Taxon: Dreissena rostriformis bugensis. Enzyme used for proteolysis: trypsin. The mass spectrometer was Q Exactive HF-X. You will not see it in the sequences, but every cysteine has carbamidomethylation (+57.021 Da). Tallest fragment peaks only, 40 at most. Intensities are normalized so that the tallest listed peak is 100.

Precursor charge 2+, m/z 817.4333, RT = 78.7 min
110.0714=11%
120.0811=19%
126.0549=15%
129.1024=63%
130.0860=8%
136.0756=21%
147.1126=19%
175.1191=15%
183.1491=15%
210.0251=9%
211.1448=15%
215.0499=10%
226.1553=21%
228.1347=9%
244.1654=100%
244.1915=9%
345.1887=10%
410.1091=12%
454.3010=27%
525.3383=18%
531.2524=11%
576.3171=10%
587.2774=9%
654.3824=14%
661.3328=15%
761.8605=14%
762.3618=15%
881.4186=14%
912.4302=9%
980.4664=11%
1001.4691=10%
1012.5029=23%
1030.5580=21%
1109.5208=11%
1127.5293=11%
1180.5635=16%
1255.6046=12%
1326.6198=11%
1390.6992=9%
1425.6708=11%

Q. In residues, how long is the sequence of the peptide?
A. It has 14 residues.

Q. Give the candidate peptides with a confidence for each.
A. KFDNVNYVEAPLPK [secure, 99%]

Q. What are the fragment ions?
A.
| m/z | ion |
|---|---|
| 244.1654 | y2 |
| 129.1024 | y1-H2O |
| 454.3010 | y4 |
| 1030.5580 | y9 |
| 136.0756 | imm Y |
| 226.1553 | y2-H2O |
| 147.1126 | y1 |
| 120.0811 | imm F |
| 525.3383 | y5 |
| 1180.5635 | b10 |
| 211.1448 | internal PL |
| 183.1491 | internal PL-CO |
| 881.4186 | b7 |
| 654.3824 | y6 |
| 1109.5208 | b9 |
| 1390.6992 | b12 |
| 587.2774 | b5-NH3 |
| 130.0860 | y1-NH3 |

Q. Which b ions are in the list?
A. b7, b9, b10 and b12.

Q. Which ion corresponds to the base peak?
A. Identity of m/z 244.1654: y2 - the last 2 residues (PK), charge 1+.

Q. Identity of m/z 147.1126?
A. The identity of the m/z 147.1126 peak is y1: the last residue (K), charge 1+.